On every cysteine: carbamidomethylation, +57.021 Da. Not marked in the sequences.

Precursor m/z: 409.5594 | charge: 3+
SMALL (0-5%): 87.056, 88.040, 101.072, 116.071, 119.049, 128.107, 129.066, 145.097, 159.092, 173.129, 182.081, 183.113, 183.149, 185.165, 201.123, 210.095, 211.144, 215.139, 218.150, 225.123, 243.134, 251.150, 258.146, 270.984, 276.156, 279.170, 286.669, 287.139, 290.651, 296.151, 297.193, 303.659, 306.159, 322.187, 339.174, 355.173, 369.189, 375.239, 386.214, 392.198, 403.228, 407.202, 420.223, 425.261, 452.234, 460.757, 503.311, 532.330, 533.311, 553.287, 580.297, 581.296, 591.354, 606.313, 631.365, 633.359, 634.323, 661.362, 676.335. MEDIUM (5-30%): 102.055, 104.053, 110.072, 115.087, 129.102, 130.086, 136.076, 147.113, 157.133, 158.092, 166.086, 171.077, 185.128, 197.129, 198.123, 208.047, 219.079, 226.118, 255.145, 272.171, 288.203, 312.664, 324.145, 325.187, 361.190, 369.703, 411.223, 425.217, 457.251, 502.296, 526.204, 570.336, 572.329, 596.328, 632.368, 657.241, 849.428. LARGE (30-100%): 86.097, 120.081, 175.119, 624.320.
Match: RASHTAPQVLF 99%
PTMs: none; Calculated mass: 1225.6568 Da; Matched intensity: 39%; Bond coverage: 8 of 10; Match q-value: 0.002; Protein: Actin-related protein 2/3 complex subunit 2 (Arpc2, Q9CVB6); Protein positions: 190-200; Cleavage: one end was not made by the enzyme
Peak assignments:
  86.097 imm. L/I
  120.081 imm. F
  624.320 b6
  425.217 b8(2+)
  166.086 y1
  110.072 imm. H
  312.664 b6(2+)
  596.328 a6
  849.428 b8
  325.187 int(PQV)
  158.092 b3(2+)
  361.190 b7(2+)
  303.659 b6-H2O(2+)
  279.170 y2
  452.234 b4
  101.072 imm. Q
  553.287 b5
  606.313 b6-H2O
  407.202 int(HTAP)

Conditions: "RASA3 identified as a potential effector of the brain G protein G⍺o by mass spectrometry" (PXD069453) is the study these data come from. Sample species: Mus musculus. Conditions of this sample: material: whole brain lysate immunoprecipitate; treatment: anti-Gαo IP, GTPγS; dose: 100 µM nucleotide; extract: gel plug in-gel tryptic digest. Cleaved with trypsin. Acquisition instrument: Q Exactive Plus.